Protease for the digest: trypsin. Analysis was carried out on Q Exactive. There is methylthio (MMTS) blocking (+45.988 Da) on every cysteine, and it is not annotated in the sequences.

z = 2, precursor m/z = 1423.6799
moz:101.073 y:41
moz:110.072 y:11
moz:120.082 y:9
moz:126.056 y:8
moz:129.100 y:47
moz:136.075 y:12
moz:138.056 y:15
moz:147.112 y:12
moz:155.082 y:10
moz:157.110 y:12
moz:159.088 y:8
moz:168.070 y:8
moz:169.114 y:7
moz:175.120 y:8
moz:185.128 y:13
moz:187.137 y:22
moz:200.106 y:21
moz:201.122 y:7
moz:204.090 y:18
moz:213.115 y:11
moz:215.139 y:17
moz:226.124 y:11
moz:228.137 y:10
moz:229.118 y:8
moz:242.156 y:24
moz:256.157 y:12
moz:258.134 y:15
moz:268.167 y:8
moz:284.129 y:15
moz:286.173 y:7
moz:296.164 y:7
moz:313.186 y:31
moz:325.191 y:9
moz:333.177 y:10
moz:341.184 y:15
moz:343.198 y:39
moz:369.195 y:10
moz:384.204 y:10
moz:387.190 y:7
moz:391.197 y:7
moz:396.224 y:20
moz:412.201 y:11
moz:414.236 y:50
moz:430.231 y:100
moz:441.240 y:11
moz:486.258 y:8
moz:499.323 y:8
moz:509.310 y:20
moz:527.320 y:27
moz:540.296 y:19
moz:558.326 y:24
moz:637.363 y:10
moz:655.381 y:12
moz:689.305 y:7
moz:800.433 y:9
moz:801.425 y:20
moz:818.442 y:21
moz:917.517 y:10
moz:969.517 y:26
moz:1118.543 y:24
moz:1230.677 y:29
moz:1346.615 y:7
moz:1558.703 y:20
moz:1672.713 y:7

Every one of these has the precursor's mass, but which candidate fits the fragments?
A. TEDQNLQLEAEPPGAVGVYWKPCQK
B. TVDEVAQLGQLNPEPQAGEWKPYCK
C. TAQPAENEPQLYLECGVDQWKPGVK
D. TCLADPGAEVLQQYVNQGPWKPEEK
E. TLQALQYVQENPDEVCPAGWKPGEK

E
How many b and y ions match? 1 for A, 2 for B, 1 for C, 1 for D and 15 for E.

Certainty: very strong, 99%
Peaks accounted for:
mz,ion
136.075,immonium Y
147.112,y1+
155.082,int. PG
185.128,int. AL
201.122,int. EV-CO
215.139,b2+
229.118,int. EV
313.186,int. LQA
325.191,b3-H2O+
333.177,y3+
343.198,b3+
391.197,int. QYV
396.224,b4-H2O+
412.201,int. PAGW
414.236,b4+
430.231,y4+
499.323,a5+
509.310,b5-H2O+
527.320,b5+
540.296,int. PAGWK
558.326,y5+
637.363,b6-H2O+
655.381,b6+
800.433,b7-H2O+
801.425,y7+
818.442,b7+
917.517,b8+
969.517,y9+
1346.615,y12+
1558.703,y14+